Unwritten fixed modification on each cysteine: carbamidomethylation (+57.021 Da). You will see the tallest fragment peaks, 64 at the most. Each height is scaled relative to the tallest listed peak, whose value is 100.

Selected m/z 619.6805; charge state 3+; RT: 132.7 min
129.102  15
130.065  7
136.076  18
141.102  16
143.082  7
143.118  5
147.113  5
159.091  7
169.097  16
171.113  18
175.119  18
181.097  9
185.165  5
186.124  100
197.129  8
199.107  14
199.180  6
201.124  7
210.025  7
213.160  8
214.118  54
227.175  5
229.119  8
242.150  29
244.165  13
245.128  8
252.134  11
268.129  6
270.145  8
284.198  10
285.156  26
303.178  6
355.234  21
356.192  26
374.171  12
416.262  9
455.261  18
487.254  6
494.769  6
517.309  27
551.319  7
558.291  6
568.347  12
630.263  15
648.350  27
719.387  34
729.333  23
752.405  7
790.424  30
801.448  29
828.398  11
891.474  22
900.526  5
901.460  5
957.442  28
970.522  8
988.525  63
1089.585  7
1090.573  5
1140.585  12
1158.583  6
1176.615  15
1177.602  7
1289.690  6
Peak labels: 175.12 = y1 +R | 303.18 = y2 +Q | 416.26 = y3 +L | 517.31 = y4 +T | 648.35 = y5 +M | 719.39 = y6 +A | 790.42 = y7 +A | 891.47 = y8 +T | 988.53 = y9 +P | 494.77 = y9^2 | 1176.62 = y11 +ST | 1289.69 = y12 +L | 214.12 = b2 +NV | 285.16 = b3 +A | 356.19 = b4 +A | 455.26 = b5 +V | 568.35 = b6 +L | 970.52 = y9-18 | 268.13 = b3-17 | 551.32 = b6-17 | 186.12 = a2 | 143.08 = internal-AA | 143.12 = internal-VA-28 | 171.11 = internal-VA | 181.10 = internal-TP-18 | 185.17 = internal-VL-28 | 199.11 = internal-TP | 199.18 = internal-LL-28 | 201.12 = internal-LS | 213.16 = internal-VL | 227.18 = internal-LL | 242.15 = internal-LQ | 252.13 = internal-PTA-18 | 270.15 = internal-PTA | 284.20 = internal-AVL | 355.23 = internal-AAVL
Possible peptides:
- NVAAVLLSTPTAAMTLQR, near certain
Mods: none
Calculated monoisotopic mass: 1856.0190 Da
Bond coverage: 15 of 17
Neutral mass: 1856.020 Da
Another precursor seems to contribute: GRDWDVVEVPFELAPK [z=3] - 147.11 = y1 | 244.17 = y2 | 630.26 = b5 | 729.33 = b6 | 801.45 = y7 | 828.40 = b7 | 900.53 = y8 | 957.44 = b8

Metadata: Species listed for the study: Leishmania tarentolae and Trypanosoma cruzi cruzi. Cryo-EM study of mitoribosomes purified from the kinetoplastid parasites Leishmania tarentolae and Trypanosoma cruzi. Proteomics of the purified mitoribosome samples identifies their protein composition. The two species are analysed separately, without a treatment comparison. The peptides come from proteins digested with trypsin. The fragmentation method was HCD, and the measurements were made on Q Exactive.